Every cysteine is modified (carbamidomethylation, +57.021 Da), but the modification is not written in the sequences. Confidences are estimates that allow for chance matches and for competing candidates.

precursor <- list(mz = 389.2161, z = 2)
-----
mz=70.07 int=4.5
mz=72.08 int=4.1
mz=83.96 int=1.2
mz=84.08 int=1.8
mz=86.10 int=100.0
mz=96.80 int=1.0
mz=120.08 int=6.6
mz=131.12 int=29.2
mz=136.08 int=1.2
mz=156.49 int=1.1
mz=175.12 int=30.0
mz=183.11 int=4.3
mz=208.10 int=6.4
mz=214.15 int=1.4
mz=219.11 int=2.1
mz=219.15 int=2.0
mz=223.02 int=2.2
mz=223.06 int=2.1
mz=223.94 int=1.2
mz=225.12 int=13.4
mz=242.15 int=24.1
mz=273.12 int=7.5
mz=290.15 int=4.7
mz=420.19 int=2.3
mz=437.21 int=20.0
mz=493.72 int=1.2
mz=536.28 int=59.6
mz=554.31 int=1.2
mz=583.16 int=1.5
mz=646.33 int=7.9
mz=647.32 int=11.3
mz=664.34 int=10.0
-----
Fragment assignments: [(72.08, "Imm-V"), (86.10, "Imm-L/I"), (120.08, "Imm-F"), (175.12, "y1"), (214.15, "a3"), (242.15, "b3"), (273.12, "y2-17"), (290.15, "y2"), (420.19, "y3-17"), (437.21, "y3"), (536.28, "y4"), (646.33, "y6-18"), (647.32, "y6-17"), (664.34, "y6")]
Candidate peptides:
- LAGVFDR - very high, 98%
PTMs: none
Formula: C35H56N10O10
Calculated monoisotopic mass: 776.4181 Da
Precursor error: -0.6 ppm
Share of listed intensity explained: 79%
Backbone bonds with an ion: 5 of 6
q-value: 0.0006
Specificity: one end was not made by the enzyme
Residues the ladder does not order: A2-G3

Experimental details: Species sampled: Verticillium dahliae JR2. Sample conditions: strain: JR2; material: mycelium; medium: simulated xylem medium; time: 2 days; extract: GFP pull-down eluate. Peptides were generated by digestion with trypsin. Tandem mass spectra were obtained on Q Exactive HF. Processing: isotope clusters collapsed and converted to charge 1; other peaks left as measured.